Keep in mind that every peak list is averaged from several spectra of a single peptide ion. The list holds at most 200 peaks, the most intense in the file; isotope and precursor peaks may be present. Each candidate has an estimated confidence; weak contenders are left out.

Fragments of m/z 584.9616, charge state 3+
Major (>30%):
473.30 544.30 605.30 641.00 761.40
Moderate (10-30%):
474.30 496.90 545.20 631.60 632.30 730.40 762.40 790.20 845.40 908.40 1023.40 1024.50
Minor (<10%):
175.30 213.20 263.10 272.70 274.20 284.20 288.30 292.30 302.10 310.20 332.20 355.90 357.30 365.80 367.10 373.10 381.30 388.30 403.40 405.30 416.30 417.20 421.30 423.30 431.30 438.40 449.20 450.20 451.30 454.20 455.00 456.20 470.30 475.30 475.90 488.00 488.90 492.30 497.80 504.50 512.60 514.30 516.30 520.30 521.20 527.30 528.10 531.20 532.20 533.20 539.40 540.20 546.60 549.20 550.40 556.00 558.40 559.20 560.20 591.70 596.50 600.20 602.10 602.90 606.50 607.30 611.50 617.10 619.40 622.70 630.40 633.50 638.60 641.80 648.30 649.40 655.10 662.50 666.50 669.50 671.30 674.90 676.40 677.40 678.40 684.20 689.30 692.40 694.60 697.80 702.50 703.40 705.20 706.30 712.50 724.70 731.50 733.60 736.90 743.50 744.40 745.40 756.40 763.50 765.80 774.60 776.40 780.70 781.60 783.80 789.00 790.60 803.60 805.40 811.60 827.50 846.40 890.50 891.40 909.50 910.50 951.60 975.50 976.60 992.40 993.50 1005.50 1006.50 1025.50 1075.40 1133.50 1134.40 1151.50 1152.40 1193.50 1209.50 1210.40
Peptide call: QLYQDIFDWAGQLR (0.98)
Mods: none; Formula: C81H117N21O23; Theoretical neutral mass: 1751.8631 Da; Backbone bonds with an ion: 11 of 13; Source protein: Probable protein adenylyltransferase Fic (fic, P20605)
Fragment assignments:
473.30 y4
641.00 b10^2+
544.30 y5
761.40 b6
605.30 b9^2+
1023.40 b8
474.30 y4 isotope
730.40 y6
496.90 y8^2+
790.20 b13^2+
1024.50 b8 isotope
545.20 y5 isotope
762.40 b6 isotope
908.40 b7
845.40 y7
648.30 b5
423.30 y7^2+
731.50 y6 isotope
288.30 y2
416.30 y3
846.40 y7 isotope
909.50 b7 isotope
1209.50 b9
533.20 b4
992.40 y8
1005.50 b8-H2O
649.40 b5 isotope
1006.50 b8-H2O isotope
1210.40 b9 isotope
527.30 y5-NH3
674.90 y11^2+

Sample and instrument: The biological material was derived from Escherichia coli. For these spectra the fragmentation method was CID. Fragment tolerance: 0.5 m/z.